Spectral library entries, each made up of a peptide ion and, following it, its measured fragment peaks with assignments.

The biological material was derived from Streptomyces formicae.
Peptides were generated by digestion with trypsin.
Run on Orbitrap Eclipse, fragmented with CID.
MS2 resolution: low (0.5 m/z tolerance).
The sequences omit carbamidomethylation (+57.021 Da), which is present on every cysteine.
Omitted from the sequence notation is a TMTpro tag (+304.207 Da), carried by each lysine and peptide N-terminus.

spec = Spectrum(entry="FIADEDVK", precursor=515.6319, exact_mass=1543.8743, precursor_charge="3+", peaks={245.08: 25, 275.59: 72, 276.16: 33, 323.21: 36, 360.07: 26, 388.26: 24, 431.10: 24, 432.24: 20, 440.69: (53, "b5(2+)"), 441.26: 42, 450.33: 46, 450.97: 31, 451.33: (946, "y1"), 452.34: 316, 453.34: 46, 478.72: 29, 481.19: 41, 498.17: (166, "b6(2+)"), 498.77: 226, 499.32: 38, 504.02: 25, 506.72: 59, 507.25: 42, 533.79: 32, 534.31: 53, 538.86: 31, 547.81: 563, 548.37: 999, 550.33: (107, "y2"), 551.36: (35, "y2 iso1"), 565.31: (41, "b2"), 636.41: (53, "b3"), 637.33: (25, "b3 iso1"), 665.24: 28, 751.41: (59, "b4"), 752.38: (25, "b4 iso1"), 880.54: (21, "b5"), 995.49: (164, "b6"), 996.54: (127, "b6 iso1"), 997.45: 46})
Probability: 99%

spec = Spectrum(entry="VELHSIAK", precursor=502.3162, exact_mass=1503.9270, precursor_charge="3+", peaks={378.23: 71, 392.21: (305, "b4(2+)"), 392.73: 68, 426.76: (154, "b5-H2O(2+)"), 427.23: 70, 430.31: (58, "y5(2+)"), 435.71: (344, "b5(2+)"), 436.22: 112, 451.29: (312, "y1"), 452.40: (109, "y1 iso1"), 467.22: 67, 469.31: 45, 474.08: 46, 475.35: 80, 477.74: 226, 478.36: 130, 483.26: (367, "b6-H2O(2+)"), 483.71: 97, 484.11: 106, 484.68: 314, 486.29: 49, 486.85: (251, "y6(2+)"), 490.47: 53, 492.23: (110, "b6(2+)"), 493.25: 245, 495.94: 45, 496.39: (999, "p-H2O(3+)"), 522.38: (479, "y2"), 523.37: (48, "y2 iso1"), 527.28: 47, 527.83: (276, "b7(2+)"), 528.41: 61, 533.33: (226, "b2"), 534.30: (63, "b2 iso1"), 635.47: (175, "y3"), 646.39: (144, "b3"), 672.85: 55, 674.35: 68, 722.49: (193, "y4"), 723.47: (59, "y4 iso1")})
Probability: 99%